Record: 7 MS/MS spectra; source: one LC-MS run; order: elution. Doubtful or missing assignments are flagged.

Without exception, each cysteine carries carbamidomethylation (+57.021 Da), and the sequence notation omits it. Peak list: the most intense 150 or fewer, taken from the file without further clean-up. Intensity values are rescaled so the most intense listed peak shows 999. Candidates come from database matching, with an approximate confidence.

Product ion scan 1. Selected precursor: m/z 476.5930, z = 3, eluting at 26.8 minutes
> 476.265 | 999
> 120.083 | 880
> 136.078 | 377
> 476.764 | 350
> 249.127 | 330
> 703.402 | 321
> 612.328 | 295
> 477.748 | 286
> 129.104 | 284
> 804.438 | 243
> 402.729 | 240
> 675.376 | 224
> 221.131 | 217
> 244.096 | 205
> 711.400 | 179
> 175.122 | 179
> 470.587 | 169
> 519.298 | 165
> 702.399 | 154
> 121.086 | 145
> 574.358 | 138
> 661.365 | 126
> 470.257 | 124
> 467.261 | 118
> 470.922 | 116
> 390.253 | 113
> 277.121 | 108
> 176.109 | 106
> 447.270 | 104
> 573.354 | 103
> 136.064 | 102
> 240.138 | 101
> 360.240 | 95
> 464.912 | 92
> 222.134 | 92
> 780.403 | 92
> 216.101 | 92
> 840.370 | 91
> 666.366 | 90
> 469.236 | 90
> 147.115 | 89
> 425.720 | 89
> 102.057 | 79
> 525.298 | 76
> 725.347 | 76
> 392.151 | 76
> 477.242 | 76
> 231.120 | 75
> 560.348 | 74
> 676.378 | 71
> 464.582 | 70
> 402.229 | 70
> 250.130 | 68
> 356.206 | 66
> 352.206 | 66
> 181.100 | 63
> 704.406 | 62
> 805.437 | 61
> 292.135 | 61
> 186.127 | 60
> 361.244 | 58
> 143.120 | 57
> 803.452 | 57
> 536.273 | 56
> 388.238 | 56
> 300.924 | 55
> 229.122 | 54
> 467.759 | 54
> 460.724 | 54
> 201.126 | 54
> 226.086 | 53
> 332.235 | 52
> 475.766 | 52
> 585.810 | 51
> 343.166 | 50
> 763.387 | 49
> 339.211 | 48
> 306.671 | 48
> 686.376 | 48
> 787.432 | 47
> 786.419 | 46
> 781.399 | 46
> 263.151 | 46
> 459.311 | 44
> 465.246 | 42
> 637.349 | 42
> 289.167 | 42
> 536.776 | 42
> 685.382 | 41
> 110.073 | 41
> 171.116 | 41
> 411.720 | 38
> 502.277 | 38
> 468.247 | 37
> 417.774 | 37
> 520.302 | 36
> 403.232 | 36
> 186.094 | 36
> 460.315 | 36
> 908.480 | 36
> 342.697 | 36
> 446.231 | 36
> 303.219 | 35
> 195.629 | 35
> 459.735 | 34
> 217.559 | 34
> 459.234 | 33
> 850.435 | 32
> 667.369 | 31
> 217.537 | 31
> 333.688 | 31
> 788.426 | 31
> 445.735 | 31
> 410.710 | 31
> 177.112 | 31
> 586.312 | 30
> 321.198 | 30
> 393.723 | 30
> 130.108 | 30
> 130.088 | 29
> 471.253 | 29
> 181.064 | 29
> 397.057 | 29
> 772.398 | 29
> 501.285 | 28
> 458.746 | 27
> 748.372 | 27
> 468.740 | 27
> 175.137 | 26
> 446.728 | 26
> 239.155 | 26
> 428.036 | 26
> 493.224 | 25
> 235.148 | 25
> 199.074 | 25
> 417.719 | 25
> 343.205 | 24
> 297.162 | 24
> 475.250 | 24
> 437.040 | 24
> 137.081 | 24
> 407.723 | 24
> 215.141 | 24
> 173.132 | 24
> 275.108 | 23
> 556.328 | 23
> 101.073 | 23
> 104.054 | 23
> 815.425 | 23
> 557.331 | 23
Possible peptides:
  QKVYQNFESKR picked at isotope +1 [90%]
  Q(+0.98)KVYQNFESKR [5%]
Chemical formula: C63H99N19O19 | From protein: MgtC/SapB family protein (RAK27_15490, A0AAW9JWP9)
Explained peaks, taking the likeliest candidate: 101.073 a1, 102.057 immonium E, 120.083 immonium F, 121.086 immonium F M+1, 136.078 immonium Y, 137.081 immonium Y M+1, 175.122 y1, 195.629 y3^2, 239.155 b2-H2O, 240.138 b2-NH3, 303.219 y2, 333.688 y5^2, 339.211 b3-NH3, 390.253 y3, 445.735 b7-H2O^2, 446.231 b7-NH3^2, 446.728 b7-NH3^2 M+1, 470.257 prec-H2O^3, 470.587 prec-NH3^3, 470.922 prec-NH3^3 M+1, 471.253 prec-NH3^3 M+2, 501.285 b4-H2O, 502.277 b4-NH3, 519.298 b4, 520.302 b4 M+1, 536.273 y8^2, 536.776 y8^2 M+1, 585.810 y9^2, 586.312 y9^2 M+1, 666.366 y5, 667.369 y5 M+1, 763.387 y6-NH3, 780.403 y6, 908.480 b7

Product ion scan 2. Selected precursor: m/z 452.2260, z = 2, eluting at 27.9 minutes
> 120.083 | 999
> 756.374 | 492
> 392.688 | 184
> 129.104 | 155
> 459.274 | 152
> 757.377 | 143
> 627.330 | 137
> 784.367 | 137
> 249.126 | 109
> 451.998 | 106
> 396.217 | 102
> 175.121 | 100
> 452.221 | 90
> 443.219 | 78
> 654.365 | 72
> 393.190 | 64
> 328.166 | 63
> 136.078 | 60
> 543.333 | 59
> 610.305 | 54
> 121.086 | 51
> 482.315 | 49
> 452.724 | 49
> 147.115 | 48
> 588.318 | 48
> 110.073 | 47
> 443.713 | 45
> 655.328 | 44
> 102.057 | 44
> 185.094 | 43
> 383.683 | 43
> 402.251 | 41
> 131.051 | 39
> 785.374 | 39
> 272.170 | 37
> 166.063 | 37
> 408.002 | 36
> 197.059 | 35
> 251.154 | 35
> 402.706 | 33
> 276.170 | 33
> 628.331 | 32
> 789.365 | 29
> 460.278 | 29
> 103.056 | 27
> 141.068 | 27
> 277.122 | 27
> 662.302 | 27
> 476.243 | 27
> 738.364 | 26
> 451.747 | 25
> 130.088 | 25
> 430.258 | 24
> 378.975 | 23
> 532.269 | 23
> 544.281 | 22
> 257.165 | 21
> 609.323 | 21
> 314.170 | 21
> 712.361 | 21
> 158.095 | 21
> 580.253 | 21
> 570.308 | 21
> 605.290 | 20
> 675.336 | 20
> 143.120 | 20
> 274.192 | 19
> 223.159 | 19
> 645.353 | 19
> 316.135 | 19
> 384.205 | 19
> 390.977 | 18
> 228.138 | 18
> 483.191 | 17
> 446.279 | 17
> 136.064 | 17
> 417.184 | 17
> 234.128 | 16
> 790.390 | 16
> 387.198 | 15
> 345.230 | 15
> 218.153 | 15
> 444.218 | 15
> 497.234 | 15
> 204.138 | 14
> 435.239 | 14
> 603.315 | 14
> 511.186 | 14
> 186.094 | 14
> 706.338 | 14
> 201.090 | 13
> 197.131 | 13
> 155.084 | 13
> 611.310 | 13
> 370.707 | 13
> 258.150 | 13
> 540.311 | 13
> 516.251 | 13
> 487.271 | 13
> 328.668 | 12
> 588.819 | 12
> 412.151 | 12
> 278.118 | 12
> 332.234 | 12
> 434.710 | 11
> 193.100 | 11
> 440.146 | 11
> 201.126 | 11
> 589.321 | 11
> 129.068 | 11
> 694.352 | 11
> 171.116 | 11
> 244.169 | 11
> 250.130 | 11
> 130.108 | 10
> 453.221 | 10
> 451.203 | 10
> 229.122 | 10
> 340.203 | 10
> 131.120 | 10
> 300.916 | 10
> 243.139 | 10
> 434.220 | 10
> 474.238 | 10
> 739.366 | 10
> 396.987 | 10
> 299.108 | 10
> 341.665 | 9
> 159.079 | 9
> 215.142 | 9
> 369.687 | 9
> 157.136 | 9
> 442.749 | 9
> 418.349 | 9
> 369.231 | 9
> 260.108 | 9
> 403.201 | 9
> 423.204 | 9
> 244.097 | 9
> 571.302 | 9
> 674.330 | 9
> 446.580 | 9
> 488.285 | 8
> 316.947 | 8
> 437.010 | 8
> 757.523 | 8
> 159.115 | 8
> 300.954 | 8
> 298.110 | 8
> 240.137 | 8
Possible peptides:
  FEGE(-18.01)GGAVR [45%]
Explained peaks: 102.057 immonium E, 120.083 immonium F, 121.086 immonium F M+1, 129.068 int(GA), 143.120 int(AV-CO), 158.095 y1-NH3, 171.116 int(AV), 175.121 y1, 228.138 int(GAV), 249.126 a2, 250.130 a2 M+1, 257.165 y2-NH3, 274.192 y2, 277.122 b2, 298.110 int(EGE(-18.01)), 314.170 y7^2, 316.135 b3-H2O, 345.230 y3, 369.687 y8-H2O^2, 402.251 y4, 443.219 prec-H2O^2, 443.713 prec-NH3^2, 444.218 prec-NH3^2 M+1, 459.274 y5, 460.278 y5 M+1, 570.308 y6, 609.323 y7-H2O, 610.305 y7-NH3, 611.310 y7-NH3 M+1, 627.330 y7, 628.331 y7 M+1, 738.364 y8-H2O, 739.366 y8-H2O M+1, 756.374 y8, 757.377 y8 M+1

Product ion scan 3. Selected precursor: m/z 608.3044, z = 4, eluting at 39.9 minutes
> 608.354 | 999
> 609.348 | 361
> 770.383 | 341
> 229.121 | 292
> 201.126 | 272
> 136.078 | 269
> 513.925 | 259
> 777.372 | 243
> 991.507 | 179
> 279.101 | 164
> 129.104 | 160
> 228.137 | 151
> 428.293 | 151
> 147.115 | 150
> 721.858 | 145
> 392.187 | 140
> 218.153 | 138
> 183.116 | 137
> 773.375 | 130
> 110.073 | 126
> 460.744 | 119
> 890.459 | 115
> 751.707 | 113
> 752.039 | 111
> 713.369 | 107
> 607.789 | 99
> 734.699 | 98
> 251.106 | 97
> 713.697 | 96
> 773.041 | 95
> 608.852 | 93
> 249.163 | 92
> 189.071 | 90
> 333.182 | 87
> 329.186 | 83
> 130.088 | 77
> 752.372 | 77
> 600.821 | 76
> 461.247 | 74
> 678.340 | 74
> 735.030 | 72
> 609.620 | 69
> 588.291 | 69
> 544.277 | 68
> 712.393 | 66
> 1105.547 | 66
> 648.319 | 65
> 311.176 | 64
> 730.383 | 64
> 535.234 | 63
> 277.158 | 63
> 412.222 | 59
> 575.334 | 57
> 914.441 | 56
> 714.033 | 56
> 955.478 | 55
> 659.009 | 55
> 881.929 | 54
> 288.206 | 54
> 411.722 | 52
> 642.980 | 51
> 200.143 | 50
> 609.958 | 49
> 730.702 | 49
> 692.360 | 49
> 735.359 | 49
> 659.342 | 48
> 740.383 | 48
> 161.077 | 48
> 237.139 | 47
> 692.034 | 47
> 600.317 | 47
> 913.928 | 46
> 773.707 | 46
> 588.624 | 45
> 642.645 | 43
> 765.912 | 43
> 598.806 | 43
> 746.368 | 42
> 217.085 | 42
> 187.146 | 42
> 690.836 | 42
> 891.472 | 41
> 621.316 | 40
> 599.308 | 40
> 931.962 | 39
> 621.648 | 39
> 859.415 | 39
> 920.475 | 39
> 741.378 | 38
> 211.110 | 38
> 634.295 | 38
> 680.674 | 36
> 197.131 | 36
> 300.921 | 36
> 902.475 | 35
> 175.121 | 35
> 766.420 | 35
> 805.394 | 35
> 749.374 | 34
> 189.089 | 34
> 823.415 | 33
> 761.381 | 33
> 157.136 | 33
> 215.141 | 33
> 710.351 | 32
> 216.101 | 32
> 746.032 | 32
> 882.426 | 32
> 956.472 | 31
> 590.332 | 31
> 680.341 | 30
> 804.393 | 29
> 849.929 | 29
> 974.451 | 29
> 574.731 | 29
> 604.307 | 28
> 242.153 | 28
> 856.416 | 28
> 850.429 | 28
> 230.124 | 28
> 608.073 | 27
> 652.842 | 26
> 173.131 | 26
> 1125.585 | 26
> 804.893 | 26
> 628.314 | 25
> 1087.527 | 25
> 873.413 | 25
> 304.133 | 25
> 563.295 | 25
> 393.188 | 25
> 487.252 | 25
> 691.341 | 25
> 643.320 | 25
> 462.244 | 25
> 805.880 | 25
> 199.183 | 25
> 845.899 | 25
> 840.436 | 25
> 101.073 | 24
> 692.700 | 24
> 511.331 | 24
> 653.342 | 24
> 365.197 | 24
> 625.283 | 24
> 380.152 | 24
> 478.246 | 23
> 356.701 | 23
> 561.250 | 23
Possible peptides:
  IDYIVHQMAM(+31.99)AGLDQHM(+15.99)PLAK [55%]
  IDYIVHQM(+31.99)AMAGLDQHM(+15.99)PLAK [30%]
From protein: Aldehyde-alcohol dehydrogenase (adhE, A0AAW9JXB7)
Explained peaks, taking the likeliest candidate: 101.073 immonium Q, 110.073 immonium H, 129.104 y1-H2O, 130.088 y1-NH3, 136.078 immonium Y, 147.115 y1, 200.143 y2-H2O, 201.126 a2, 211.110 b2-H2O, 218.153 y2, 229.121 b2, 230.124 b2 M+1, 242.153 int(AGL), 356.701 y6^2, 365.197 int(VHQ), 392.187 b3, 393.188 b3 M+1, 428.293 y4, 478.246 y8^2, 511.331 y5-CH4SO, 563.295 y10^2, 575.334 y5, 642.645 y17^3, 642.980 y17^3 M+1, 643.320 y17^3 M+2, 680.341 y18^3, 680.674 y18^3 M+1, 712.393 y6, 734.699 y19^3, 735.030 y19^3 M+1, 735.359 y19^3 M+2, 773.041 y20^3, 773.375 y20^3 M+1, 773.707 y20^3 M+2, 823.415 y7-NH3, 881.929 y16-CH4SO^2, 882.426 y16-CH4SO^2 M+1, 913.928 y16^2, 955.478 y8, 1125.585 y10

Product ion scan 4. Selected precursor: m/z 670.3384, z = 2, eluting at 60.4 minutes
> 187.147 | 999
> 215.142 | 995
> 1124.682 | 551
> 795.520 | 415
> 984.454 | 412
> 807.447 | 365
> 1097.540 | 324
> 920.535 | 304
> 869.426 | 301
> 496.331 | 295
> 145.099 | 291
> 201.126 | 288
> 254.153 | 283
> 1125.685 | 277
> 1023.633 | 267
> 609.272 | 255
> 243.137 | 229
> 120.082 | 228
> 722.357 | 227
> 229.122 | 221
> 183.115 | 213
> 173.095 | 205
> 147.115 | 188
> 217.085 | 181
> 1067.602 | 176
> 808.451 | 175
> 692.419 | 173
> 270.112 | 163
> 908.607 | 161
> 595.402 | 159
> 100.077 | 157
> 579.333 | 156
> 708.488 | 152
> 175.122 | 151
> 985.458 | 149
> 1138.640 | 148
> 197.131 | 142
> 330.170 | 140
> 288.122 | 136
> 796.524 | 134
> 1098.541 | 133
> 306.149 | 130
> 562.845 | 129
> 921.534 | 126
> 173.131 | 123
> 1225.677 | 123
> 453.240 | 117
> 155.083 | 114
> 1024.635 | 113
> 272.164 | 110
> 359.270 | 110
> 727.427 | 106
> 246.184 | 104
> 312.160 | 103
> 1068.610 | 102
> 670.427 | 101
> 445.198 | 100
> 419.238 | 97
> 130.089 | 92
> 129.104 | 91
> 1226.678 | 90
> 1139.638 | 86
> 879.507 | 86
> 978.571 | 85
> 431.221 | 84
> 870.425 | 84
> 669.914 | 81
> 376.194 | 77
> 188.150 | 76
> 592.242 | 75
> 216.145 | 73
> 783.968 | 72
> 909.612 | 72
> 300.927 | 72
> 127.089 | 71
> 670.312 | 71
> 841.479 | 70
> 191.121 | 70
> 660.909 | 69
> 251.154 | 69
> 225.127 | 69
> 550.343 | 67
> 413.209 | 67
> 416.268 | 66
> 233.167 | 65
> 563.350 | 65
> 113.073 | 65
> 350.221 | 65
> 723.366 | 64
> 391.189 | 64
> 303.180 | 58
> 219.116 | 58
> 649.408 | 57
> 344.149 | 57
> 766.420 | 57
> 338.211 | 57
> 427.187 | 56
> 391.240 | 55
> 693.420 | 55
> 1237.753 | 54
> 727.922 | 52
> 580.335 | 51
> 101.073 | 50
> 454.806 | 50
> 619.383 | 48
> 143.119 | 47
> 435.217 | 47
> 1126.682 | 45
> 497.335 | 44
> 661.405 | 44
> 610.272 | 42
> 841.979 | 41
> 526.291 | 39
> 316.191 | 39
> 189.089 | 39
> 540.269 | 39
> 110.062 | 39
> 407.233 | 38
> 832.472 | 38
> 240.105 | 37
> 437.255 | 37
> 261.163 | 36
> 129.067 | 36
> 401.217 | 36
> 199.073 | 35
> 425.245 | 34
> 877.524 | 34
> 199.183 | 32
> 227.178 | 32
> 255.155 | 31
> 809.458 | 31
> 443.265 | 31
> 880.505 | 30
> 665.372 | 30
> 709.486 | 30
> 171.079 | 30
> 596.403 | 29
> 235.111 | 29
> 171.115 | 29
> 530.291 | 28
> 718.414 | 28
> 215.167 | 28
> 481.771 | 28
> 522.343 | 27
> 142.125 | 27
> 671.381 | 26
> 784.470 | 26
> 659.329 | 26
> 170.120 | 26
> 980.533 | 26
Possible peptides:
  EILDFIW(+31.99)SER [85%]
Chemical formula: C61H90N14O20 | From protein: Uncharacterized protein (RAK27_10650, A0AAW9K620)
Explained peaks: 120.082 immonium F, 175.122 y1, 215.142 a2, 216.145 a2 M+1, 225.127 b2-H2O, 243.137 b2, 338.211 b3-H2O, 376.194 int(LDF), 435.217 y6^2, 453.240 b4-H2O, 540.269 y8-H2O^2, 592.242 y4-NH3, 609.272 y4, 610.272 y4 M+1, 722.357 y5, 723.366 y5 M+1, 869.426 y6, 870.425 y6 M+1, 984.454 y7, 985.458 y7 M+1, 1097.540 y8, 1098.541 y8 M+1

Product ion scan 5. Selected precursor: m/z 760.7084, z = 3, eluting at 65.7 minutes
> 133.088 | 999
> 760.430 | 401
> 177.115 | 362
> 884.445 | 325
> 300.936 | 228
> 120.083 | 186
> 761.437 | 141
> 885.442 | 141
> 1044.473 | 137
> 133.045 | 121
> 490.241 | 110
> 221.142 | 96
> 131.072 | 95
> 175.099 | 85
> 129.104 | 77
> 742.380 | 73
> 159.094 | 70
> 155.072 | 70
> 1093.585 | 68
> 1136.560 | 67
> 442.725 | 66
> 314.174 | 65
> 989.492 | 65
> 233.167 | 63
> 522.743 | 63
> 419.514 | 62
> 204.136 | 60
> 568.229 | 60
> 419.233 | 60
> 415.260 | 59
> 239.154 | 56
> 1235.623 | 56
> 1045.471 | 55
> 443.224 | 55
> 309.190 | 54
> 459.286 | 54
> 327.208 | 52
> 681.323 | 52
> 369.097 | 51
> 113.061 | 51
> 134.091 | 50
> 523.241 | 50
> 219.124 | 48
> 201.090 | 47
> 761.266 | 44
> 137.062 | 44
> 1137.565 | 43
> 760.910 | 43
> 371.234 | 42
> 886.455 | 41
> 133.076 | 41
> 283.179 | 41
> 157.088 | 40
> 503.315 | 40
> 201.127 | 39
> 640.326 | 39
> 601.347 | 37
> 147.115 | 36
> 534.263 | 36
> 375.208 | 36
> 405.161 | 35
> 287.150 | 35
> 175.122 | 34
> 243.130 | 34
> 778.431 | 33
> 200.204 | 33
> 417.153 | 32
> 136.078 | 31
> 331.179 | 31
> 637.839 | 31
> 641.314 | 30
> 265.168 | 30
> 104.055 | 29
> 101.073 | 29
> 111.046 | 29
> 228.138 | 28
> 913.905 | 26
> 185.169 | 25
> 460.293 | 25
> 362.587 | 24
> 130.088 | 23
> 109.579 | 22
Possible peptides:
  MKIDIWSDFVCPFCYIGK picked at isotope +1 [90%]
Chemical formula: C106H155N23O27S3
Explained peaks: 104.055 immonium M, 120.083 immonium F, 129.104 y1-H2O, 130.088 y1-NH3, 133.045 immonium C(cam), 136.078 immonium Y, 147.115 y1, 159.094 immonium W, 204.136 y2, 442.725 y7^2, 443.224 y7^2 M+1, 522.743 y8^2, 523.241 y8^2 M+1, 568.229 int(PFCY), 601.347 b5, 640.326 y5, 884.445 y7, 885.442 y7 M+1, 989.492 b8, 1044.473 y8, 1045.471 y8 M+1, 1136.560 b9, 1137.565 b9 M+1, 1235.623 b10

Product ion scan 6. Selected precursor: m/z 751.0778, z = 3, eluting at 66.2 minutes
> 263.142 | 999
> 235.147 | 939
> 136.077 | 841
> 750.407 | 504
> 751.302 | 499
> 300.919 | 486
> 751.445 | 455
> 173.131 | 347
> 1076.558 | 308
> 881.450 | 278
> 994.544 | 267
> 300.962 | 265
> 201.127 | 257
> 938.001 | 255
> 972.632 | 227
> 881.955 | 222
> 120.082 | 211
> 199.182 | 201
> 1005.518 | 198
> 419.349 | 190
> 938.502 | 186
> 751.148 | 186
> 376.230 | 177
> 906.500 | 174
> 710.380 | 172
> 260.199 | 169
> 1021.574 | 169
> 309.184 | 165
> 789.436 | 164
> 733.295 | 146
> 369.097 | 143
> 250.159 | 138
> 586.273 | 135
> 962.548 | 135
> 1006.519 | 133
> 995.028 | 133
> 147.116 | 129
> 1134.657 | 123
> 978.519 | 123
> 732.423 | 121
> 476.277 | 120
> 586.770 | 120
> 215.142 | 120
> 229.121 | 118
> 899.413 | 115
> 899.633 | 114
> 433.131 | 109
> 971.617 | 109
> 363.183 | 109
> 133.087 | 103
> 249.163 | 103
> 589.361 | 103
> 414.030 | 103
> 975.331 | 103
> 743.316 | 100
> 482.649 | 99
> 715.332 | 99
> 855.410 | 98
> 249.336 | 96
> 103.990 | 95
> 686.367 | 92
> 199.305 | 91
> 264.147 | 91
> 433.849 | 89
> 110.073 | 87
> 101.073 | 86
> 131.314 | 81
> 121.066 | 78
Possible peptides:
  VYIIDEVHM(+15.99)LSTGAFNALLK picked at isotope +1 [85%]
Chemical formula: C103H164N24O30S
Explained peaks: 110.073 immonium H, 120.082 immonium F, 136.077 immonium Y, 147.116 y1, 173.131 int(LS-CO), 201.127 int(LS), 229.121 int(ID), 235.147 a2, 260.199 y2, 263.142 b2, 264.147 b2 M+1, 376.230 b3, 881.450 y16^2, 881.955 y16^2 M+1, 938.001 y17^2, 938.502 y17^2 M+1, 962.548 y18-CH4SO^2, 994.544 y18^2, 1021.574 y10, 1134.657 y11

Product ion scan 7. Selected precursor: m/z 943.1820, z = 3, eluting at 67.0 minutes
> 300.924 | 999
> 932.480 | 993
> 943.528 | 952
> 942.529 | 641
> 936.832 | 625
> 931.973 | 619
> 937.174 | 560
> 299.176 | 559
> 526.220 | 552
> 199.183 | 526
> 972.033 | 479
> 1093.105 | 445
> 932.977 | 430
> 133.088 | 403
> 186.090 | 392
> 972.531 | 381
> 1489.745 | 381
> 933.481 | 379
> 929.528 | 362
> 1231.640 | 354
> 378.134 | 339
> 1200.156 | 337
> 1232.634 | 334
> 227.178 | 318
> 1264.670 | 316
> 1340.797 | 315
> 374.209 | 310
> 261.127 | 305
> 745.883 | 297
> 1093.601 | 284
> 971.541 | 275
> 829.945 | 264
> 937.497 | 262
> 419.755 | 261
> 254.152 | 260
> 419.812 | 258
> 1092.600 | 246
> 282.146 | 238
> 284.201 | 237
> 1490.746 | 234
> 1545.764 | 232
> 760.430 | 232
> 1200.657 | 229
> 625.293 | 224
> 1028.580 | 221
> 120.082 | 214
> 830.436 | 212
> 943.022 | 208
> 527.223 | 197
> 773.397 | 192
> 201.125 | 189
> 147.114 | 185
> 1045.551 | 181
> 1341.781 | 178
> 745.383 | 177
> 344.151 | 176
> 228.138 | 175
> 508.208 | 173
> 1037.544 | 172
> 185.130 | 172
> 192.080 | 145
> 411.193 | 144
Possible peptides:
  QGIEDVEIGLILGSGLGELGDEVGEAKK picked at isotope +2 [90%]
Chemical formula: C122H205N31O45 | From protein: Purine nucleoside phosphorylase (RAK27_17435, A0AAW9K6X1)
Explained peaks: 147.114 y1, 186.090 b2, 228.138 int(GLG), 282.146 b3-NH3, 284.201 int(IGL), 299.176 b3, 344.151 int(EDV), 411.193 b4-NH3, 526.220 b5-NH3, 527.223 b5-NH3 M+1, 625.293 b6-NH3, 760.430 y7, 773.397 y16^2, 829.945 y17^2, 932.480 y9, 933.481 y9 M+1, 936.832 prec-NH3^3, 937.174 prec-NH3^3 M+1, 971.541 y20^2, 1045.551 y10, 1092.600 y22^2, 1093.105 y22^2 M+1, 1093.601 y22^2 M+2, 1231.640 y12, 1232.634 y12 M+1

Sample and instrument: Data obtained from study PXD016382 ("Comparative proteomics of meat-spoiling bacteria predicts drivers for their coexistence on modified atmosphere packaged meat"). Sample conditions: material: bacterial cells; medium: meat simulation medium; time: exponential growth phase. The protein sample was treated with trypsin for digestion. Fragment spectra were generated by HCD and measured on Q Exactive HF-X.